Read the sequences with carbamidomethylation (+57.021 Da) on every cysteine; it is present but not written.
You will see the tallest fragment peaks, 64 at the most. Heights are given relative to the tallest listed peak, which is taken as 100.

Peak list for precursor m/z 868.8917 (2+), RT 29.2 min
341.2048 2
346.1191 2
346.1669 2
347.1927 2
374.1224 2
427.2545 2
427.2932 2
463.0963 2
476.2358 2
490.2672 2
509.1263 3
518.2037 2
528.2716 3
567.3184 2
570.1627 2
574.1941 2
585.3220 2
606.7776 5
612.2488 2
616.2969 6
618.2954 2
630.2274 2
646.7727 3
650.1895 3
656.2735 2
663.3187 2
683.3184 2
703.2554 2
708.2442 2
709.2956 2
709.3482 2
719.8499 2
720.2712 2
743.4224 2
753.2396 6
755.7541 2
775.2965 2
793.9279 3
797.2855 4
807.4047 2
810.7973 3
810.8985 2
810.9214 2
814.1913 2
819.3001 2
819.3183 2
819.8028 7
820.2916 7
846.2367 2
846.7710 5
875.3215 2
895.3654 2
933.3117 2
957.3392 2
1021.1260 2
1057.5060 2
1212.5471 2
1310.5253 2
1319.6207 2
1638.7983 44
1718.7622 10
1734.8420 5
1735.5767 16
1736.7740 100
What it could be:
#1 EALLSSAVDHGS(ph)DEVK [likely]
#2 EALLSS(ph)AVDHGSDEVK [long shot]
The fragments leave the site open.
Protein match: T-complex protein 1 subunit beta (CCT2, P78371)
Measured neutral mass: 1735.769 Da
Marked peaks (first sequence): 612.2488: y11 2+, 1310.5253: y12, 427.2545: b4, 616.2969: y6-H3PO4, 1212.5471: y12-H3PO4, 606.7776: y12-H3PO4 2+, 646.7727: y12-H2O 2+, 663.3187: y13-H3PO4 2+, 719.8499: y14-H3PO4 2+, 1736.7740: parent

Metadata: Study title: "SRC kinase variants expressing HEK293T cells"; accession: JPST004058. Species of origin: Homo sapiens. Sample details: strain: HEK293T; material: cell lysate; extract: TiO2 phosphopeptide enrichment. The proteins had been digested by trypsin.